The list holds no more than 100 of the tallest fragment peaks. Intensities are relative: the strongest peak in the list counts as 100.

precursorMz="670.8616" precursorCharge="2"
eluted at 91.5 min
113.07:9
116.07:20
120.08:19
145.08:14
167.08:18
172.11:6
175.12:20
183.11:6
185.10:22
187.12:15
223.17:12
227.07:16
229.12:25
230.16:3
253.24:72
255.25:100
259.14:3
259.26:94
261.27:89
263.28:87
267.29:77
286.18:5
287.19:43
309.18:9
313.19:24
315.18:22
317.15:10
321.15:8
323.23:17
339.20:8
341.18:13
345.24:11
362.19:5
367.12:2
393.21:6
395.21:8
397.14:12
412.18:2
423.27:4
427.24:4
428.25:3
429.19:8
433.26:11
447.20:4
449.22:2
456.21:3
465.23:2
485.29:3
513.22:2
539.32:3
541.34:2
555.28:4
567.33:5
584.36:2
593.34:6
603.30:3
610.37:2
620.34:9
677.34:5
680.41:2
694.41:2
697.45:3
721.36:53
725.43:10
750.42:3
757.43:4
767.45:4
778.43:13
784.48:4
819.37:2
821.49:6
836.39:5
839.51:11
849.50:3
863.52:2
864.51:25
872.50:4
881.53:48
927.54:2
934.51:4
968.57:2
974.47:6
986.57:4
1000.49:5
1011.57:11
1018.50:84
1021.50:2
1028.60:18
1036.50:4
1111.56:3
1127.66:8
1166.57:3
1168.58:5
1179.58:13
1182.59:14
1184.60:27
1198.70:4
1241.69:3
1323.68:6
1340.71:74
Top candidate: [+304.2071]-VTDTGVGMTR
Conf.: likely
Next best: none in contention
Observed mass: 1339.709 Da
Peak annotations:
m/z 175.12: y1 +R
m/z 721.36: y7
m/z 836.39: y8 +D
m/z 778.43: b5
m/z 934.51: b7 +VG
m/z 259.14: y2-NH3
m/z 447.20: y4-NH3
m/z 603.30: y6-NH3
m/z 819.37: y8-NH3
m/z 1340.71: prec

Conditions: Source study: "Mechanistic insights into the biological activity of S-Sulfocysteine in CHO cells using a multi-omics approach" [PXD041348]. Taxonomy: Cricetulus griseus. Conditions of this sample: run type: fraction series; strain: CHO-K1 GS; material: cells; extract: tryptic peptides, high pH reversed-phase fraction; fraction: fraction 4. Protein digestion was performed with trypsin. Recorded on timsTOF Pro.